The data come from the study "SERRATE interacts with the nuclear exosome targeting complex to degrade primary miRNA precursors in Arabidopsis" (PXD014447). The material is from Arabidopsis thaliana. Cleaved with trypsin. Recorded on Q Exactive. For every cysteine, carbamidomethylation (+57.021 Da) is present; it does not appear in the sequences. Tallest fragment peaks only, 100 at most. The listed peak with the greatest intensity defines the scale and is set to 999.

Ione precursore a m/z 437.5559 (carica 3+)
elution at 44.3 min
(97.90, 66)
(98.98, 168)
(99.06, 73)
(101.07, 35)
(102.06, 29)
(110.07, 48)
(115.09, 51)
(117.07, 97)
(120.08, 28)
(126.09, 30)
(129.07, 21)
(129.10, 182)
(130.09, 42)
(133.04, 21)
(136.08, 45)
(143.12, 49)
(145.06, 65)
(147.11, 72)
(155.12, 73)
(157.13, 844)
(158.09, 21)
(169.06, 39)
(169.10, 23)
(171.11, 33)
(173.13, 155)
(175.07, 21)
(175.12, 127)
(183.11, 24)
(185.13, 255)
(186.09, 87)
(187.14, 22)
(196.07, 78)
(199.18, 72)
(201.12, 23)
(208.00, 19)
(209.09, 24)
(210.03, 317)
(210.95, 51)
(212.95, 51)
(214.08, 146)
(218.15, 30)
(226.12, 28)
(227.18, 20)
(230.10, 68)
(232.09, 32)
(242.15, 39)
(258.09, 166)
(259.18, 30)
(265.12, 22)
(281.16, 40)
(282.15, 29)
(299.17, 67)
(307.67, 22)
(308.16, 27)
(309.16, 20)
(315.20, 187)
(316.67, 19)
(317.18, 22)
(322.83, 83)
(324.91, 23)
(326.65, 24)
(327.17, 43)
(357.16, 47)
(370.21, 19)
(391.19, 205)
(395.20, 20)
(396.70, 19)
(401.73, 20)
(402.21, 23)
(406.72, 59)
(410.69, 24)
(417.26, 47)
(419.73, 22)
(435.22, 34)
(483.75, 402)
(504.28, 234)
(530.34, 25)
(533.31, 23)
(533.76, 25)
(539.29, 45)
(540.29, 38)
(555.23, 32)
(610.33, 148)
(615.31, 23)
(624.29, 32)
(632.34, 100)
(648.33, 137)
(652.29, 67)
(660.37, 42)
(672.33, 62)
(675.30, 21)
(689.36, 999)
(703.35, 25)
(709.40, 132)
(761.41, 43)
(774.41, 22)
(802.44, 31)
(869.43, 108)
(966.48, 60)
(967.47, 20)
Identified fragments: y(1) +K (147.11), y(2) +A (218.15), y(3) +P (315.20), y(5) +SH (539.29), y(6) +A (610.33), y(7) +V (709.40), y(8) +C (869.43), y(8)^2 (435.22), y(9) +P (966.48), y(9)^2 (483.75), y(10)^2 +L (540.29), b(2) +GS (145.06), b(3) +S (232.09), y(1)-H2O (129.10), y(1)-NH3 (130.09), y(2)-NH3 (201.12), b(3)-H2O (214.08), b(4)-H2O (327.17), a(2) (117.07), internal PCV (357.16), internal VASH (395.20), internal PCVASH (652.29), imm H (110.07), imm C(cam) (133.04)
What it could be: {"GSSLPCVASHPAK": 0.99}
Formula: C55H91N17O18S | Theoretical neutral mass: 1309.6449 Da | Error: +0.8 ppm | Share of listed intensity explained: 26% | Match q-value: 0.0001 | Observed mass: 1309.646 Da | Residues whose order the peaks leave open: G1-S2, S9-H10